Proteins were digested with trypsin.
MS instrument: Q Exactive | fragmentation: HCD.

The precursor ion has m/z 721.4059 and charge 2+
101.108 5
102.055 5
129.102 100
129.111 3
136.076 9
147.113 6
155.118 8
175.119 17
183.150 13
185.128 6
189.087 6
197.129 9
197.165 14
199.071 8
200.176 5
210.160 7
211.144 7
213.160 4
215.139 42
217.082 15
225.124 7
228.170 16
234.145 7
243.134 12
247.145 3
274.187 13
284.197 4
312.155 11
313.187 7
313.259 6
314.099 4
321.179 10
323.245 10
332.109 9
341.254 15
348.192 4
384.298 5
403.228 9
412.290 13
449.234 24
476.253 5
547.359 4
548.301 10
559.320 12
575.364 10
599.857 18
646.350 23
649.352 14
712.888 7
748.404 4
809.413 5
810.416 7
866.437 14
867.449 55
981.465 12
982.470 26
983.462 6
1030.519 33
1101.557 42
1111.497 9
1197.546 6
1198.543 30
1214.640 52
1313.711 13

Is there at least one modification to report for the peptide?
Modifications to report: none.

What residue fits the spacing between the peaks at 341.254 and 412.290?
The separation is 71.036, consistent with alanine (A) at residue mass 71.037.

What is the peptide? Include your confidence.
KVIAYFATVGASSK 0.99

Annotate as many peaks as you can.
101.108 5 a1
102.055 5 ?
129.102 100 y1-H2O
129.111 3 ?
136.076 9 immonium Y
147.113 6 y1
155.118 8 ?
175.119 17 ?
183.150 13 ?
185.128 6 IA internal
189.087 6 ?
197.129 9 ?
197.165 14 ?
199.071 8 ?
200.176 5 a2
210.160 7 b2-H2O
211.144 7 b2-NH3
213.160 4 VI internal
215.139 42 ?
217.082 15 ?
225.124 7 ?
228.170 16 b2
234.145 7 y2
243.134 12 ?
247.145 3 ?
274.187 13 ?
284.197 4 VIA internal
312.155 11 ?
313.187 7 ?
313.259 6 a3
314.099 4 ?
321.179 10 y3
323.245 10 b3-H2O
332.109 9 ?
341.254 15 b3
348.192 4 IAY internal
384.298 5 a4
403.228 9 ?
412.290 13 b4
449.234 24 y5
476.253 5 ?
547.359 4 ?
548.301 10 y6
559.320 12 ?
575.364 10 ?
599.857 18 ?
646.350 23 ?
649.352 14 y7
712.888 7 precursor-NH3++
748.404 4 ?
809.413 5 ?
810.416 7 ?
866.437 14 ?
867.449 55 y9
981.465 12 ?
982.470 26 ?
983.462 6 ?
1030.519 33 y10
1101.557 42 y11
1111.497 9 ?
1197.546 6 ?
1198.543 30 ?
1214.640 52 y12
1313.711 13 y13
Likely co-fragmented peptide: ELSEDGYSGVEVR, 2+, precursor 720.34. Ions: y1 = 175.119, b2 = 243.134, y2 = 274.187, y3 = 403.228, y5 = 559.320, y6 = 646.350, y7 = 809.413, y8 = 866.437, y9 = 981.465